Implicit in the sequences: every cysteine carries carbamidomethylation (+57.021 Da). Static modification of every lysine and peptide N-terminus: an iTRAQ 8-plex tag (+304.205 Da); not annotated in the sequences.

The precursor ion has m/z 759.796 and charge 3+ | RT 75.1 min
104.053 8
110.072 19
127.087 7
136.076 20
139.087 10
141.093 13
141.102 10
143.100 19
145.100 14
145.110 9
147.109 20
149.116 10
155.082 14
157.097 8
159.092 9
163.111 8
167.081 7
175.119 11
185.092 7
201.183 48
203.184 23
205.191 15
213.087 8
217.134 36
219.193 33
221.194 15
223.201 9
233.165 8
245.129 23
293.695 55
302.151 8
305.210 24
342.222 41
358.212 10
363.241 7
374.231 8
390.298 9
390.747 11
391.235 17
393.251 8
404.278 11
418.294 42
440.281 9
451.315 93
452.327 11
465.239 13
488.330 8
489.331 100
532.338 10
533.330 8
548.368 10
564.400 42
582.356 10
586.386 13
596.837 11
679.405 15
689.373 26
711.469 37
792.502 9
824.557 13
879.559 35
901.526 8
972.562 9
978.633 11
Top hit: IAPPPVVSSGPFLFIK 99%
PTMs: only the fixed ones | Molecular formula: C97[13C]14H177N23[15N]2O25 | Bond coverage: 9 of 15 | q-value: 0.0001 | Protein: Neuropilin-1 (NRP1, O14786) | Residues: 107-122 | Organism: Homo sapiens | Neutral mass: 2276.366 Da | Order not fixed by the main ion series: P4-V6, S8-F12
Peak annotations:
104.053 8 unassigned
110.072 19 unassigned
127.087 7 unassigned
136.076 20 unassigned
139.087 10 unassigned
141.093 13 unassigned
141.102 10 unassigned
143.100 19 unassigned
145.100 14 unassigned
145.110 9 unassigned
147.109 20 unassigned
149.116 10 unassigned
155.082 14 unassigned
157.097 8 unassigned
159.092 9 unassigned
163.111 8 unassigned
167.081 7 unassigned
175.119 11 unassigned
185.092 7 unassigned
201.183 48 unassigned
203.184 23 unassigned
205.191 15 unassigned
213.087 8 unassigned
217.134 36 unassigned
219.193 33 unassigned
221.194 15 unassigned
223.201 9 unassigned
233.165 8 unassigned
245.129 23 unassigned
293.695 55 unassigned
302.151 8 internal GPF
305.210 24 tag ion
342.222 41 unassigned
358.212 10 internal PFL
363.241 7 unassigned
374.231 8 unassigned
390.298 9 a1
390.747 11 unassigned
391.235 17 internal PPPV
393.251 8 internal PPVV
404.278 11 unassigned
418.294 42 b1
440.281 9 unassigned
451.315 93 y1
452.327 11 unassigned
465.239 13 unassigned
488.330 8 unassigned
489.331 100 b2
532.338 10 unassigned
533.330 8 unassigned
548.368 10 unassigned
564.400 42 y2
582.356 10 unassigned
586.386 13 b3
596.837 11 unassigned
679.405 15 unassigned
689.373 26 unassigned
711.469 37 y3
792.502 9 unassigned
824.557 13 y4
879.559 35 b6
901.526 8 unassigned
972.562 9 unassigned
978.633 11 b7

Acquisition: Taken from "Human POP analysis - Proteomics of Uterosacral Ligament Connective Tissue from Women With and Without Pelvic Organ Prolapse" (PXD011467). Sample source (organism): Homo sapiens. Experimental condition: material: uterosacral ligament connective tissue. For digestion, trypsin was used. Instrument used: Q Exactive.